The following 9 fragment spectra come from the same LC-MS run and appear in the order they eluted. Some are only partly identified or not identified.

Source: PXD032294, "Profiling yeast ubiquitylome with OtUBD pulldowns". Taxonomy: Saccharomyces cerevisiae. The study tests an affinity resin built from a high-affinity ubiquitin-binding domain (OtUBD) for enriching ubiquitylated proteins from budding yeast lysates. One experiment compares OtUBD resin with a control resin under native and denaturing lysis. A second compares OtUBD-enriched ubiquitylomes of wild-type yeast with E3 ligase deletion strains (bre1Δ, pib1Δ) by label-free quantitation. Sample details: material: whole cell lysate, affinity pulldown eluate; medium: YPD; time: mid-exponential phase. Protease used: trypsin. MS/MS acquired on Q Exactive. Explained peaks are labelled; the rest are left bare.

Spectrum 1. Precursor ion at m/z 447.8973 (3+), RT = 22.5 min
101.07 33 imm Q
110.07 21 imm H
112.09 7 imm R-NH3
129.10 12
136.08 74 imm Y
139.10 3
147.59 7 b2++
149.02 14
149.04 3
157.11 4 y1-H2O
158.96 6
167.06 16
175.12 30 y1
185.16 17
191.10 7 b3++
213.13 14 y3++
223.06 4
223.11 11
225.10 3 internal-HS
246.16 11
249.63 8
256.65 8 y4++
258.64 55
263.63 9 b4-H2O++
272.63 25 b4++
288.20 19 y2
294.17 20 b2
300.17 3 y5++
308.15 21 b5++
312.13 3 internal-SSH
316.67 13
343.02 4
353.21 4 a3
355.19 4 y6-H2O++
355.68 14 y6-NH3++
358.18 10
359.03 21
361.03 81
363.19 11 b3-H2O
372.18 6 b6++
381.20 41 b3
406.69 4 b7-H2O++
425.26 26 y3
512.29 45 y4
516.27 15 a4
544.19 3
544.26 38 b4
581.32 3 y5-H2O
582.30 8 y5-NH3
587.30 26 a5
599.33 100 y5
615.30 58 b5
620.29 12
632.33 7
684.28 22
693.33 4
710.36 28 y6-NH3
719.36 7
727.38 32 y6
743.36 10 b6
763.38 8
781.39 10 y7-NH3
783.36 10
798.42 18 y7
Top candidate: RHSYAQSSHIR - 99%
Formula: C56H88N22O17
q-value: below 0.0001

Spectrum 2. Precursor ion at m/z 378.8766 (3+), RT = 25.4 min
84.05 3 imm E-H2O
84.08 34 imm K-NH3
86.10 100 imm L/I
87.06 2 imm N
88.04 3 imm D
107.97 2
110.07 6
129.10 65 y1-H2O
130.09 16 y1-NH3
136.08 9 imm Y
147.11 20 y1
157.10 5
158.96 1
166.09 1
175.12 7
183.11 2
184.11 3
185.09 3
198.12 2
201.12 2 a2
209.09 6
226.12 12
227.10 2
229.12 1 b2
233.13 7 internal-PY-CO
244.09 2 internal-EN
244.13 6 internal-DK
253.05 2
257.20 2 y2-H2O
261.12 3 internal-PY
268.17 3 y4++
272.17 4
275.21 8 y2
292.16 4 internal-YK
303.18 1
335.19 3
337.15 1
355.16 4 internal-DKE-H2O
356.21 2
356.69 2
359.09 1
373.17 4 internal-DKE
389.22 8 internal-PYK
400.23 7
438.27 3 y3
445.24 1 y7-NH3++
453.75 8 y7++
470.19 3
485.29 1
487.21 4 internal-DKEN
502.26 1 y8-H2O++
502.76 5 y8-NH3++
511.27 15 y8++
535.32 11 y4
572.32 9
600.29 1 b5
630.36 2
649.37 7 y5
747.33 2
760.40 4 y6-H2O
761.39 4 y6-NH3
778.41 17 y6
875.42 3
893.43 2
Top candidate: IDKENPYKK - 99%
Formula: C51H83N13O16
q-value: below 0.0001
Source protein: ARF guanine-nucleotide exchange factor 2 (GEA2, P39993)
Location: 1252-1260

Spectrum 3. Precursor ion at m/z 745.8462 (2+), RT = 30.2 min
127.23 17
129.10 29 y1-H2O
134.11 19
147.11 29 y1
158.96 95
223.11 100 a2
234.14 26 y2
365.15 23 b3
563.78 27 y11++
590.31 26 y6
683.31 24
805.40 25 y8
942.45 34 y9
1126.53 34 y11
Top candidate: SYNPSHSQPSATSK - 90%
Formula: C62H95N19O24
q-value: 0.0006
Source protein: DNA mismatch repair protein MSH6 (MSH6, Q03834)
Location: 252-265

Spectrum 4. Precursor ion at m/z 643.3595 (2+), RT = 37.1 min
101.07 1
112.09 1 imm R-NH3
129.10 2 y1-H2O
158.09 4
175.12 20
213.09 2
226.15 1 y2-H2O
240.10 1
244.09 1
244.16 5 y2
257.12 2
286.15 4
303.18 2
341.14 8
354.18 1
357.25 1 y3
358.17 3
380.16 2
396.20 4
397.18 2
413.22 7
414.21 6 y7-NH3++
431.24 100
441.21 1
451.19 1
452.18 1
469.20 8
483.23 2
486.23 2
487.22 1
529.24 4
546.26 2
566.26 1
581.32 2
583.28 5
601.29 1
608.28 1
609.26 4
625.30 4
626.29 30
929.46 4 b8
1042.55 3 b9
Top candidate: KVVDRESDIPK - 60% / something unlisted - 40%

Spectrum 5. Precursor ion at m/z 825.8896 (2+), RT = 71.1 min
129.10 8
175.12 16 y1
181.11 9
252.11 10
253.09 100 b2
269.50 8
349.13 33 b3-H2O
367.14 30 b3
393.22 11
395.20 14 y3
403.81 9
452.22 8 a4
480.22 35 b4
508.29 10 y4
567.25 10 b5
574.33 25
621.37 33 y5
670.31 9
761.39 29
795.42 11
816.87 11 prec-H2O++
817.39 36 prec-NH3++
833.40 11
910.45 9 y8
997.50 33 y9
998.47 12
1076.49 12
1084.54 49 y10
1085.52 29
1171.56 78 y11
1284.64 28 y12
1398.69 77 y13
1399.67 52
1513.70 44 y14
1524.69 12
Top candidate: HDNLSSSSSDIIYGR - 99%
Formula: C68H107N21O27
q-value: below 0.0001
Source protein: Protein CCC1 (CCC1, P47818)
Location: 45-59

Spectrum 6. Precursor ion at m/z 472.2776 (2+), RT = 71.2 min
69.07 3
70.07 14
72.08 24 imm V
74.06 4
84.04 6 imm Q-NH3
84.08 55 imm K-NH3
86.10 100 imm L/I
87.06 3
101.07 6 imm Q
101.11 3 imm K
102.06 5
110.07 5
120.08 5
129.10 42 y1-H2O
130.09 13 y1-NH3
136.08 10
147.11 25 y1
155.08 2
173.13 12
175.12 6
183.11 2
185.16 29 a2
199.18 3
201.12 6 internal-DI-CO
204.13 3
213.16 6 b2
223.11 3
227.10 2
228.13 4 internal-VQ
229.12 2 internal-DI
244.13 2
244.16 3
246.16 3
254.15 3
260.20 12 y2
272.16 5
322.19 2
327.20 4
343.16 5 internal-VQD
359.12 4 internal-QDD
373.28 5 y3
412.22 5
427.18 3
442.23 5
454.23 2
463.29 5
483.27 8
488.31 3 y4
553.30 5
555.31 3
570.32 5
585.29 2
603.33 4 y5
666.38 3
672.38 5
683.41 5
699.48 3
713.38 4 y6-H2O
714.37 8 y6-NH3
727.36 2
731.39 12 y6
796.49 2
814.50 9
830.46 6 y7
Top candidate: IVQDDILK - 99%
Formula: C42H74N10O14
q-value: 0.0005
Source protein: Cell division cycle protein CDT1 (TAH11, P47112)
Location: 355-362

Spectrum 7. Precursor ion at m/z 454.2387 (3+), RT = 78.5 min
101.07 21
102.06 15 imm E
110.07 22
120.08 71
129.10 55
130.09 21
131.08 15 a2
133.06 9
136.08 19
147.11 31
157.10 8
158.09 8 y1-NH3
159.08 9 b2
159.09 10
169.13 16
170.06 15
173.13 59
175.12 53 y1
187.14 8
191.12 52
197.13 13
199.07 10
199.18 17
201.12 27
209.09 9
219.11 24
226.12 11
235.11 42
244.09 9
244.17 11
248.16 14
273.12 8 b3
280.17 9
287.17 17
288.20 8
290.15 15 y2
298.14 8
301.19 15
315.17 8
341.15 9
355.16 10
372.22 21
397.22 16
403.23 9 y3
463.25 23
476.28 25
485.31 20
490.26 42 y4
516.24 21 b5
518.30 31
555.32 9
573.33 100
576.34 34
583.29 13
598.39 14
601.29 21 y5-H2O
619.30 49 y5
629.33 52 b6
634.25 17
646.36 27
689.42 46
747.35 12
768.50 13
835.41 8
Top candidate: SANKDIIESLDR - 99%
Formula: C56H97N17O22
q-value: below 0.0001
Source protein: General negative regulator of transcription subunit 1 (CDC39, P25655)
Location: 140-151

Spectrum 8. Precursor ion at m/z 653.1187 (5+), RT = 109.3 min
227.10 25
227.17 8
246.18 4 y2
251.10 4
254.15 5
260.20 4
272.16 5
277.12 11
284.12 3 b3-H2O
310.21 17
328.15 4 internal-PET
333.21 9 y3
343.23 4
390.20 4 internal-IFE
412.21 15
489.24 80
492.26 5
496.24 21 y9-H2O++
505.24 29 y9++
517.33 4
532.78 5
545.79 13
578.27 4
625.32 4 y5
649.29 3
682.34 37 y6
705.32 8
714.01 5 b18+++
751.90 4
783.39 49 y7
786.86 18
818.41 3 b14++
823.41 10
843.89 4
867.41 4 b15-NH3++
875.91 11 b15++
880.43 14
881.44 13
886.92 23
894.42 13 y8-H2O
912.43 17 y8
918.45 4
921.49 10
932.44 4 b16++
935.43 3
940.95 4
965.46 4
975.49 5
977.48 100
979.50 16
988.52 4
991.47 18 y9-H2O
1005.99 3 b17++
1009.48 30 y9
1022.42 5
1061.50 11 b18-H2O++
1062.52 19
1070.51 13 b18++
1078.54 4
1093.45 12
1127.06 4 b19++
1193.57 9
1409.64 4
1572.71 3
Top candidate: ETAEQFKHQHGDKVDIFEIPETGEYSVK - 90%
Formula: C145H217N37O49
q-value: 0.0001
Source protein: Fatty acid synthase subunit alpha (FAS2, P19097)
Location: 1139-1166

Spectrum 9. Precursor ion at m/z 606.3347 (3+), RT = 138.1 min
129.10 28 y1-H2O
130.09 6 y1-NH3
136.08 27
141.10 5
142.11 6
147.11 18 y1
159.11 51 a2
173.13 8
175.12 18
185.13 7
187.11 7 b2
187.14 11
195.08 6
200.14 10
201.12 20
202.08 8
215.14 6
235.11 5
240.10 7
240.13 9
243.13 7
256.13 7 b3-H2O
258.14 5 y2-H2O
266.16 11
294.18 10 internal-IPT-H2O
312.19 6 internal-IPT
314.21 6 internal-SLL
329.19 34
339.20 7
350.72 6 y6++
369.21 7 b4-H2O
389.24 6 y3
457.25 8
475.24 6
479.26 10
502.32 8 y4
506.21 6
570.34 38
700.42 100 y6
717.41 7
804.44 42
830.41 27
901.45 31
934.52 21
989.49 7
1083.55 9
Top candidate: SVSLLSSESNIPTLIEK - 90%
Formula: C79H137N19O29
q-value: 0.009
Source protein: Nucleoporin NUP84 (NUP84, P52891)
Location: 603-619